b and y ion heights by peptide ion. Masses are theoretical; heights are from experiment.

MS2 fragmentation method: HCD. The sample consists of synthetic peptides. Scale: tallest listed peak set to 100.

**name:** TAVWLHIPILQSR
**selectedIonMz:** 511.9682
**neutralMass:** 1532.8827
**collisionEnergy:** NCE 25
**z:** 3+
mz;int;Annotation
173.092;38.99;b2
252.150;2.00;y4++
262.151;1.00;y2
272.160;6.00;b3
354.695;6.00;b6++
357.219;25.00;y6++
390.210;6.00;y3
411.237;4.00;b7++
413.761;2.00;y7++
458.240;2.00;b4
459.763;2.00;b8++
482.290;13.00;y8++
503.294;13.00;y4
538.832;13.00;y9++
616.378;4.00;y5
631.872;47.00;y10++
680.393;1.00;b12++
681.406;100.00;y11++
708.383;10.00;b6
713.430;60.01;y6
716.925;16.00;y12++
821.467;8.00;b7
826.515;7.00;y7
963.573;5.00;y8
1076.657;1.00;y9
$$$$

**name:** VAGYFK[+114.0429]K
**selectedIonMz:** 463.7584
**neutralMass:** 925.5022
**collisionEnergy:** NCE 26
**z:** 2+
mz;int;Annotation
147.113;34.01;y1
171.113;38.99;b2
228.134;11.00;b3
378.706;6.00;y5++
389.251;12.00;y2
536.319;39.99;y3
699.382;15.00;y4
756.404;100.00;y5
780.404;12.00;b6
827.441;56.01;y6
$$$$

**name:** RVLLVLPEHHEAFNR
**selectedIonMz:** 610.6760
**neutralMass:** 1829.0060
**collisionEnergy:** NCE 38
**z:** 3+
mz;int;Annotation
175.119;30.00;y1
256.177;3.00;b2
289.162;5.00;y2
347.752;2.00;b6++
369.261;8.00;b3
387.188;54.00;y6++
436.230;11.00;y3
455.718;30.00;y7++
482.345;38.99;b4
507.267;68.02;y4
520.239;2.00;y8++
529.329;9.00;b9++
568.765;18.99;y9++
581.413;71.00;b5
597.859;3.00;b10++
625.307;5.00;y10++
636.310;100.00;y5
662.380;8.00;b11++
694.497;62.99;b6
697.899;5.00;b12++
773.369;91.02;y6
791.550;3.00;b7
910.428;23.00;y7
920.593;73.00;b8
1039.470;9.00;y8
1057.652;26.00;b9
1136.523;24.00;y9
1249.607;2.00;y10
$$$$

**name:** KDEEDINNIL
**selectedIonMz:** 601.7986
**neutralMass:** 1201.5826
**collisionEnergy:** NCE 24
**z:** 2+
mz;int;Annotation
132.102;8.00;y1
244.129;1.00;b2
245.186;14.00;y2
359.229;2.00;y3
373.172;1.00;b3
422.688;4.00;b7++
473.272;2.00;y4
479.709;46.00;b8++
502.214;3.00;b4
536.251;18.99;b9++
617.241;8.00;b5
730.325;18.01;b6
844.368;17.00;b7
958.411;100.00;b8
1071.495;14.00;b9
$$$$

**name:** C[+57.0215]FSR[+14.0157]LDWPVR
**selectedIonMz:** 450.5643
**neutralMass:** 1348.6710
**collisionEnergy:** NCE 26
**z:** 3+
mz;int;Annotation
175.119;10.00;y1
186.124;15.00;y3++
274.187;4.00;y2
279.163;2.00;y4++
283.131;2.00;b4++
308.106;3.00;b2
371.240;56.98;y3
397.187;12.00;b6++
478.277;3.00;y7++
490.226;3.00;b7++
521.793;100.00;y8++
557.319;28.00;y4
595.327;50.00;y9++
672.346;8.00;y5
793.366;15.00;b6
979.445;3.00;b7
$$$$

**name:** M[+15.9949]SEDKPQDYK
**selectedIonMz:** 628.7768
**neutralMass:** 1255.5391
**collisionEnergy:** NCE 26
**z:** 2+
mz;int;Annotation
147.113;13.00;y1
235.075;14.00;b2
310.176;100.00;y2
364.117;11.00;b3
425.203;7.00;y3
474.192;4.00;b8++
479.144;22.00;b4
511.743;3.00;y8++
553.262;1.00;y4
555.259;4.00;y9++
555.724;4.00;b9++
607.239;10.00;b5
650.314;36.01;y5
778.409;18.01;y6
832.351;5.00;b7
893.436;15.00;y7
947.378;83.01;b8
1022.479;10.00;y8
1109.511;6.00;y9
1110.441;13.00;b9
$$$$

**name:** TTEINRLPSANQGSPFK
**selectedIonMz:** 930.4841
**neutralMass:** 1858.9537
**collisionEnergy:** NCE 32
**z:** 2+
mz;int;Annotation
147.113;20.00;y1
203.103;7.00;b2
294.181;22.00;y2
332.145;9.00;b3
391.234;100.00;y3
445.229;3.00;b4
478.266;15.00;y4
535.287;18.01;y5
559.272;1.00;b5
651.352;2.00;y12++
663.346;7.00;y6
691.855;5.00;b13++
708.373;3.00;y13++
715.373;27.00;b6
735.371;2.00;b14++
764.915;9.00;y14++
777.389;8.00;y7
828.457;33.01;b7
848.426;5.00;y8
857.431;1.00;b16++
879.960;3.00;y16++
925.510;3.00;b8
935.458;3.00;y9
1012.542;6.00;b9
1032.511;29.00;y10
1083.579;11.00;b10
1145.595;7.00;y11
1197.622;13.00;b11
1301.696;2.00;y12
1325.681;10.00;b12
1382.702;10.00;b13
1415.739;4.00;y13
1469.734;37.99;b14
1713.855;3.00;b16
$$$$

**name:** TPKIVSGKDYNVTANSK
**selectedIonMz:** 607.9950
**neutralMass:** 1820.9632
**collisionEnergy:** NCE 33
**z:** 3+
mz;int;Annotation
147.113;28.27;y1
199.108;35.86;b2
234.145;36.96;y2
270.181;7.61;b5++
327.203;42.38;b3
348.188;33.69;y3
406.255;3.26;b8++
419.225;39.14;y4
440.287;39.14;b4
463.769;22.83;b9++
520.273;100.00;y5
539.355;17.40;b5
545.301;17.40;b10++
570.288;10.87;y10++
598.799;25.00;y11++
602.322;36.96;b11++
619.341;44.56;y6
626.387;6.52;b6
642.315;58.69;y12++
651.856;6.52;b12++
691.849;92.38;y13++
702.380;6.52;b13++
733.384;45.65;y7
737.899;3.26;b14++
748.391;65.23;y14++
794.920;6.52;b15++
811.504;4.35;b8
812.439;34.79;y15++
860.965;3.26;y16++
896.447;25.00;y8
926.531;6.52;b9
1011.474;39.14;y9
1196.591;6.52;y11
1283.623;13.05;y12
$$$$

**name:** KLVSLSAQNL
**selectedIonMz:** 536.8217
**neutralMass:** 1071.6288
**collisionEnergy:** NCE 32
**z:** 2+
mz;int;Annotation
132.102;32.01;y1
242.186;13.00;b2
246.145;62.99;y2
341.255;54.98;b3
374.203;9.00;y3
428.287;18.01;b4
541.371;71.00;b5
628.403;60.01;b6
699.440;85.01;b7
827.499;100.00;b8
941.541;38.99;b9
$$$$

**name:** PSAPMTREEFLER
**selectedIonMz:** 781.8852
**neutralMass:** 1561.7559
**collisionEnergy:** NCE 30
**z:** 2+
mz;int;Annotation
175.119;100.00;y1
185.092;15.00;b2
256.129;18.01;b3
564.314;37.01;y4
654.324;27.00;y10++
689.843;5.00;y11++
693.357;23.00;y5
694.829;13.00;b12++
733.359;5.00;y12++
741.371;6.00;b7
822.399;12.00;y6
870.414;7.00;b8
999.456;31.01;b9
1146.525;5.00;b10
1388.651;54.00;b12
$$$$

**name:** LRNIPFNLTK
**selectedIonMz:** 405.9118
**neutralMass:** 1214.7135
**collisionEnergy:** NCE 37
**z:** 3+
mz;int;Annotation
147.113;13.00;y1
192.621;2.00;b3++
248.160;29.00;y2
249.163;4.00;b4++
270.192;28.00;b2
361.245;10.00;y3
371.224;2.00;b6++
384.235;100.00;b3
475.287;13.00;y4
497.319;45.00;b4
622.356;13.00;y5
719.409;8.00;y6
741.441;2.00;b6
855.484;1.00;b7
$$$$

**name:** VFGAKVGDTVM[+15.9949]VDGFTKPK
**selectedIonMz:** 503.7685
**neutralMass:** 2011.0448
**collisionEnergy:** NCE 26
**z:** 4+
mz;int;Annotation
147.113;3.00;y1
244.166;7.00;y2
247.144;16.00;b2
339.203;7.00;y6++
372.261;2.00;y3
375.203;1.00;b4
396.716;4.00;y7++
446.250;4.00;y8++
473.308;6.00;y4
487.769;7.00;b10++
519.768;18.01;y9++
546.624;3.00;y15+++
561.287;5.00;b11++
569.302;3.00;y10++
570.303;2.00;y16+++
589.310;100.00;y17+++
619.826;2.00;y11++
620.377;3.00;y5
638.333;64.01;y18+++
677.398;17.00;y6
696.845;2.00;b14++
705.850;5.00;y13++
755.385;9.00;y14++
774.414;2.00;b8
792.425;17.00;y7
819.432;3.00;y15++
854.951;1.00;y16++
875.462;9.00;b9
891.493;11.00;y8
974.531;3.00;b10
1038.529;5.00;y9
$$$$

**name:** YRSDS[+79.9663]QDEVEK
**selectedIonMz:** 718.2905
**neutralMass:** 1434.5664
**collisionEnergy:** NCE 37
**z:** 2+
mz;int;Annotation
147.113;100.00;y1
276.155;87.99;y2
320.172;28.00;b2
375.224;23.00;y3
504.266;20.00;y4
522.231;56.01;b4
932.315;37.01;b7
1061.357;66.02;b8
1160.426;17.00;b9
$$$$

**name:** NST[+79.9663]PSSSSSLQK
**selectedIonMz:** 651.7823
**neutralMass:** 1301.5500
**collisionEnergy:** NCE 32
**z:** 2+
mz;int;Annotation
147.113;11.00;y1
202.082;13.00;b2
275.171;7.00;y2
383.096;34.01;b3
388.255;4.00;y3
460.738;22.00;y9++
475.287;5.00;y4
562.320;5.00;y5
649.352;13.00;y6
736.384;16.00;y7
823.416;17.00;y8
920.468;100.00;y9
1101.482;3.00;y10
$$$$